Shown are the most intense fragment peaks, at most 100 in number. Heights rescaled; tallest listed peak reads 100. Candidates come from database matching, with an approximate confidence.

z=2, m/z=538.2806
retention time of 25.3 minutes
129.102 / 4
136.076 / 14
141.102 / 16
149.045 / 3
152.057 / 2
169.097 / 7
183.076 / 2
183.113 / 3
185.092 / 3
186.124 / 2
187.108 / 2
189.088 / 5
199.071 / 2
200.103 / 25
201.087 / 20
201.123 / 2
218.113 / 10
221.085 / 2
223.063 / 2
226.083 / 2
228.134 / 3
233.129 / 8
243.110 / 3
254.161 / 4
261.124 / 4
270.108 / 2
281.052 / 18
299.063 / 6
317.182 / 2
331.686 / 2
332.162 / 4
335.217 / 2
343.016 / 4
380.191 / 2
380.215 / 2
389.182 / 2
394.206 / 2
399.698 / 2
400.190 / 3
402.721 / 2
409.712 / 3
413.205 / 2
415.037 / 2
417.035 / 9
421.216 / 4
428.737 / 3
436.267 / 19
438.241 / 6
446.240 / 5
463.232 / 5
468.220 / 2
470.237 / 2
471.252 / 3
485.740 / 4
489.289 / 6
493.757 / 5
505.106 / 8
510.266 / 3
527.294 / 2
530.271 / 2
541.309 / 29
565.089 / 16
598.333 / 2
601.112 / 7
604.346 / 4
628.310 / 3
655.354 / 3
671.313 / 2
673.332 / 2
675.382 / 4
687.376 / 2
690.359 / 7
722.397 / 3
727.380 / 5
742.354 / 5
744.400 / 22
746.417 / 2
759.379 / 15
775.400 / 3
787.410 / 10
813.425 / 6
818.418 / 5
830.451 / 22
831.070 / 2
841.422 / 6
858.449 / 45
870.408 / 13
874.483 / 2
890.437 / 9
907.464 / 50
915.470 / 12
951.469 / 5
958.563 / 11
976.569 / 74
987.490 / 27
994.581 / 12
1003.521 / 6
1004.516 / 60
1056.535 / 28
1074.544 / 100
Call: APYGKNQVQA
Match confidence: secure
Modifications: none
Theoretical neutral mass: 1074.5458 Da
Explained intensity: 42%
Backbone bonds with an ion: 7 of 9
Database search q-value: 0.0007
Source protein: DNA polymerase epsilon subunit 2 (POLE2, P56282)
Order taken from the database: K5-Q7
Peak assignments:
1004.516	y9
907.464	y8
858.449	b8
987.490	y9-NH3
200.103	y2-H2O
744.400	y7
830.451	a8
201.087	y2-NH3
141.102	a2
759.379	b7
136.076	Imm-Y
218.113	y2
890.437	y8-NH3
169.097	b2
841.422	b8-NH3
493.757	b9++
727.380	y7-NH3
742.354	b7-NH3
446.240	internal PYGK
463.232	internal YGKN
332.162	b3
421.216	b8-NH3++
380.191	b7++
687.376	y6
389.182	b4
470.237	internal NQVQ
317.182	y3

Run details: The biological material was derived from Homo sapiens. The workflow contained no protease digestion step. MS/MS acquired on Orbitrap Ascend.